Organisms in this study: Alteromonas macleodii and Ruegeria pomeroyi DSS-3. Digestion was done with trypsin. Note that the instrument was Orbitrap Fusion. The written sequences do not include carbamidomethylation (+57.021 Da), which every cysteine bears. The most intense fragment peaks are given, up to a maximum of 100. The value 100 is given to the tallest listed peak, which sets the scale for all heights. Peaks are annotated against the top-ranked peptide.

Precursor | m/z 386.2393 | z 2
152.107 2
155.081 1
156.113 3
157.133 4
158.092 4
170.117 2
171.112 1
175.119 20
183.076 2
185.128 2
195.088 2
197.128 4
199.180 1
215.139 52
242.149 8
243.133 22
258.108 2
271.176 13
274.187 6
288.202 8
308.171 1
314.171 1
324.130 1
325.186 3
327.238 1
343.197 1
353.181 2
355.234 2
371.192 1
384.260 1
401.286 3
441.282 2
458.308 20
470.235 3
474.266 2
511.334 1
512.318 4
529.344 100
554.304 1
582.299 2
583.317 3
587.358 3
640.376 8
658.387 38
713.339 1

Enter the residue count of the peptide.
The peptide is 7 residues long.

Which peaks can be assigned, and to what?
175.119 is y1, 288.202 is y2, 401.286 is y3, 458.308 is y4, 529.344 is y5, 658.387 is y6, 243.133 is b2, 314.171 is b3, 371.192 is b4, 158.092 is y1-NH3, 271.176 is y2-NH3, 384.260 is y3-NH3, 441.282 is y4-NH3, 512.318 is y5-NH3, 640.376 is y6-H2O, 353.181 is b4-H2O, 215.139 is a2, 343.197 is a4, 171.112 is internal GI, 242.149 is internal AGI, 258.108 is internal EAG, 355.234 is internal AGIL

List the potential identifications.
LEAGILR
Assignment confidence: high